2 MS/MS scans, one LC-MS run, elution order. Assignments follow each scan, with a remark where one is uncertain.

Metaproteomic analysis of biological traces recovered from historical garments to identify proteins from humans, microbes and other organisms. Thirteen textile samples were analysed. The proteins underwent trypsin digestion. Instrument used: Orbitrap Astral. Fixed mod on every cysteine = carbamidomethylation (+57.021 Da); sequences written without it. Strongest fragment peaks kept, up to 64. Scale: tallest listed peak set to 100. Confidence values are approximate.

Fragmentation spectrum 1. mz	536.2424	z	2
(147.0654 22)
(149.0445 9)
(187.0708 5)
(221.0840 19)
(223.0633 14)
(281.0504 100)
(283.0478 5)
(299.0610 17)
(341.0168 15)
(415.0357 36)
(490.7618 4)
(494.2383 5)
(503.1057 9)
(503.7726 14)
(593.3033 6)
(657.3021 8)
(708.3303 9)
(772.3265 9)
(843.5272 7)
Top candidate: ADIDYATM(ox)R
How sure: probable
Calculated mass: 1070.4703 Da
Precursor mass error: -0.0 ppm
Bonds covered: 4 of 8
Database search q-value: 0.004
Explained peaks: {"494.2383": "y4", "657.3021": "y5", "772.3265": "y6", "187.0708": "b2", "593.3033": "y5-CH4SO", "708.3303": "y6-CH4SO"}

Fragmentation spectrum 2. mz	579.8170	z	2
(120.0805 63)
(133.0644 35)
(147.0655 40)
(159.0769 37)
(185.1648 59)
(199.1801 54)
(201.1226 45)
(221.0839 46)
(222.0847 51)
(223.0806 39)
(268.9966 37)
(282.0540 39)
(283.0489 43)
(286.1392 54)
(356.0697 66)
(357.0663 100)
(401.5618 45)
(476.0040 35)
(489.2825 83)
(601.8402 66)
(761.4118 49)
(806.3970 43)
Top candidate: no confident match